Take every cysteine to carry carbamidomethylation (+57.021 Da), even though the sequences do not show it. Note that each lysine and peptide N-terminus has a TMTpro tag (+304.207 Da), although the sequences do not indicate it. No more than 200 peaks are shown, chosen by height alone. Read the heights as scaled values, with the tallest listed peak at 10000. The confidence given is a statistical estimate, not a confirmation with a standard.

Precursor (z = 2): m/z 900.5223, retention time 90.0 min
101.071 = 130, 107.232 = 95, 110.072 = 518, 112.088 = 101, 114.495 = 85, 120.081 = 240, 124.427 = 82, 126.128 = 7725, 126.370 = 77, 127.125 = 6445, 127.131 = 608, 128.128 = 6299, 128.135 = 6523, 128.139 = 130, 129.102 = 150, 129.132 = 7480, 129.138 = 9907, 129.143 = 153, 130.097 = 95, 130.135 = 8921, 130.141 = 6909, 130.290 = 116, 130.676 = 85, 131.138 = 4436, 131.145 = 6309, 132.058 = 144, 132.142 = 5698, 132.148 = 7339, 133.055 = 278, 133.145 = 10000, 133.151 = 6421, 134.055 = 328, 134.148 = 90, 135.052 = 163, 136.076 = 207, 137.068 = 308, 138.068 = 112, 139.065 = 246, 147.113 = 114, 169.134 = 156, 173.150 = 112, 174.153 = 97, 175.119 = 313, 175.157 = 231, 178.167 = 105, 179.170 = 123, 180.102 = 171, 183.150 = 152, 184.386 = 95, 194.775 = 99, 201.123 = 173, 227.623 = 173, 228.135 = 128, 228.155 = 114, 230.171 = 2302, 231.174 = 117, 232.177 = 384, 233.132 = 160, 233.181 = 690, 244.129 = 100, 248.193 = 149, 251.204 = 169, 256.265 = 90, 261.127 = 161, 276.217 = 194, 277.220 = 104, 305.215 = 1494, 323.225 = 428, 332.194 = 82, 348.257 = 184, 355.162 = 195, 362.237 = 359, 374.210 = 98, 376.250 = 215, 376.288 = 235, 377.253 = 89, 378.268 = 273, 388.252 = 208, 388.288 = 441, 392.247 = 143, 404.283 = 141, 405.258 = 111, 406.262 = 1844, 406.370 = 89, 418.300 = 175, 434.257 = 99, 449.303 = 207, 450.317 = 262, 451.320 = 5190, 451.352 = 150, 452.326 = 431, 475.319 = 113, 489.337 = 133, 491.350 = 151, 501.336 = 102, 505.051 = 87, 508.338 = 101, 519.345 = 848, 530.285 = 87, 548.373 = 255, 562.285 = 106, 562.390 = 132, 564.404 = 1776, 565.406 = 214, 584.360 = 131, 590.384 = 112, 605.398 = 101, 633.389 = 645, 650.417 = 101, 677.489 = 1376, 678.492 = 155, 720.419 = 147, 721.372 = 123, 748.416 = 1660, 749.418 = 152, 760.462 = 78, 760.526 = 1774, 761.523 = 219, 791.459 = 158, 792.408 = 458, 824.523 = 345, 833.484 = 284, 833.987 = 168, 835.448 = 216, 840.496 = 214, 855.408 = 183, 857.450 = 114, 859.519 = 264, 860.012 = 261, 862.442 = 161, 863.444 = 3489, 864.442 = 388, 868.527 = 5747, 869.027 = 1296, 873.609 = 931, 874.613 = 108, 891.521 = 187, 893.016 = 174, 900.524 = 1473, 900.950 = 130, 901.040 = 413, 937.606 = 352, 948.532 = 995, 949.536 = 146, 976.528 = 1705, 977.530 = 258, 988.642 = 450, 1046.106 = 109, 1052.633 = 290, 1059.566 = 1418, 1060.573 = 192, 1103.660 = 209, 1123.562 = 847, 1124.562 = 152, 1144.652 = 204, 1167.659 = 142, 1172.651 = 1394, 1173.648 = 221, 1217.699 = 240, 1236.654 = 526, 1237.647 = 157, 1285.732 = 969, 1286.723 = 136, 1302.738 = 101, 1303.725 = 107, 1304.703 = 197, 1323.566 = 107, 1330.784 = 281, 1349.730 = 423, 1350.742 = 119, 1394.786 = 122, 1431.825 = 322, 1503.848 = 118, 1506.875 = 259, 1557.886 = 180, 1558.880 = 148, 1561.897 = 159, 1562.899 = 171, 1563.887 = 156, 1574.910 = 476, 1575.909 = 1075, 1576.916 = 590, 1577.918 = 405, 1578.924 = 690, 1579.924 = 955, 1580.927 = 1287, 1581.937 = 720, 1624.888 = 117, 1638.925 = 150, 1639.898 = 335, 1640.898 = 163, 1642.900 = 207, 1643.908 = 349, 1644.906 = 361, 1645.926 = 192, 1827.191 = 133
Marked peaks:
* 451.320 = y(1) +K
* 564.404 = y(2) +I
* 677.489 = y(3) +L
* 824.523 = y(4) +M(+15.99)
* 937.606 = y(5) +I
* 1052.633 = y(6) +D
* 1167.659 = y(7) +N(+0.98)
* 1394.786 = y(9) +LN
* 406.262 = b(1) +T
* 519.345 = b(2) +L
* 633.389 = b(3) +N
* 748.416 = b(4) +N(+0.98)
* 863.444 = b(5) +D
* 976.528 = b(6) +I
* 1123.562 = b(7) +M(+15.99)
* 1236.654 = b(8) +L
* 1349.730 = b(9) +I
* 760.526 = y(4)-CH4SO
* 873.609 = y(5)-CH4SO
* 988.642 = y(6)-CH4SO
* 1103.660 = y(7)-CH4SO
* 1217.699 = y(8)-CH4SO
* 1330.784 = y(9)-CH4SO
* 501.336 = b(2)-H2O
* 1059.566 = b(7)-CH4SO
* 1172.651 = b(8)-CH4SO
* 1285.732 = b(9)-CH4SO
* 378.268 = a(1)
* 491.350 = a(2)
* 605.398 = a(3)
* 720.419 = a(4)
* 835.448 = a(5)
* 948.532 = a(6)
* 868.527 = parent-CH4SO 2+
* 891.521 = parent-H2O 2+
* 900.524 = parent 2+
* 374.210 = IM(+15.99)L internal
* 305.215 = whole tag
* 126.128 = reporter ion
* 127.125 = reporter ion
* 127.131 = reporter ion
* 128.128 = reporter ion
* 128.135 = reporter ion
* 128.139 = reporter ion
* 129.132 = reporter ion
* 129.138 = reporter ion
* 129.143 = reporter ion
* 130.135 = reporter ion
* 130.141 = reporter ion
* 131.138 = reporter ion
* 131.145 = reporter ion
* 132.142 = reporter ion
* 132.148 = reporter ion
* 133.145 = reporter ion
* 133.151 = reporter ion
* 134.148 = reporter ion
* 452.326 = y(1) iso1
* 565.406 = y(2) iso1
* 678.492 = y(3) iso1
* 749.418 = b(4) iso1
* 761.523 = y(4)-CH4SO iso1
* 864.442 = b(5) iso1
* 869.027 = parent-CH4SO 2+ iso1
* 874.613 = y(5)-CH4SO iso1
* 949.536 = a(6) iso1
* 977.530 = b(6) iso1
* 1060.573 = b(7)-CH4SO iso1
* 1124.562 = b(7) iso1
* 1173.648 = b(8)-CH4SO iso1
* 1237.647 = b(8) iso1
* 1350.742 = b(9) iso1
Candidates: {"TLNN(+0.98)DIM(+15.99)LIK": 0.99}
Modified residues: deamidation on N4 and oxidation on M7
Formula: C67[13C]14H140N14[15N]4O24S
Calculated monoisotopic mass: 1799.0360 Da
Precursor error: -3.3 ppm
Bond coverage: 9 of 9
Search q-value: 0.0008

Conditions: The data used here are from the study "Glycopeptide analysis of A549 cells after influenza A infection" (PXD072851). Sample details: organism: Homo sapiens; influenza A virus; strain: A549; material: cells; fraction: F14. Digested with trypsin. Tandem mass spectra were obtained by HCD.